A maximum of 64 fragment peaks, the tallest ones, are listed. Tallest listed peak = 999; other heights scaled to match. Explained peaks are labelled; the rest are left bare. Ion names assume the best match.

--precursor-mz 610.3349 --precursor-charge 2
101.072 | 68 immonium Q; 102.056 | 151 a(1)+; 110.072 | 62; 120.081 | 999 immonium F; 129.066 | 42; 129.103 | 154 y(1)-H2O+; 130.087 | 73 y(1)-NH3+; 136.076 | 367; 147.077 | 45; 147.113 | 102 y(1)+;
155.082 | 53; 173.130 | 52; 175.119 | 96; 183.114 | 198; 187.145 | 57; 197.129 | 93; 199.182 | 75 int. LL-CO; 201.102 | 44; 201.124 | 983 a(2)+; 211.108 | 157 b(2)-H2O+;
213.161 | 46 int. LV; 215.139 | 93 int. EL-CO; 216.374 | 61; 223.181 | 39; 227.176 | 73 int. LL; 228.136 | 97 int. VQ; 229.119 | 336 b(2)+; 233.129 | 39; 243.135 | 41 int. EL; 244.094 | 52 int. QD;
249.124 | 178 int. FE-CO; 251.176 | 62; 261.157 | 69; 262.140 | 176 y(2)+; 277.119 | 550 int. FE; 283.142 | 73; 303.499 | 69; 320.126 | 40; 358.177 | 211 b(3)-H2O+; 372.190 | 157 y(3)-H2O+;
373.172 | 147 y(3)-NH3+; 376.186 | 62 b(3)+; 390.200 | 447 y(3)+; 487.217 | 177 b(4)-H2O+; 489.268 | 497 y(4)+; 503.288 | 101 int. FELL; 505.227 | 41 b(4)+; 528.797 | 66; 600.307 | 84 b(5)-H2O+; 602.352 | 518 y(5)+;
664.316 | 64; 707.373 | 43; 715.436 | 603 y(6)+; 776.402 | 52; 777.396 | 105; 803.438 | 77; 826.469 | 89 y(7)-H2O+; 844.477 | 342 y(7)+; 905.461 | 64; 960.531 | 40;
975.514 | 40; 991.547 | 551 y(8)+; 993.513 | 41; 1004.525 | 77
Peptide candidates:
- EVFELLVQDK [0.99]
PTMs: none; Formula: C56H90N12O18; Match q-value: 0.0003; Order not shown by the fragments: E1-V2

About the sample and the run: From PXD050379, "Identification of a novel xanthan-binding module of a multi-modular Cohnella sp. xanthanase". The biological material was derived from Cohnella sp. Culture supernatants in LDS buffer, short NuPAGE run, in-gel trypsin digestion; nanoLC C18 110 min gradient on Q Exactive HF-X, positive DDA HCD; MaxQuant LFQ. The sample: strain: 56 VKM B-36720; genome: JAZDQE000000000; material: culture supernatant (secretome); extract: in-gel tryptic digest. Proteolysis: trypsin. Ions fragmented via HCD.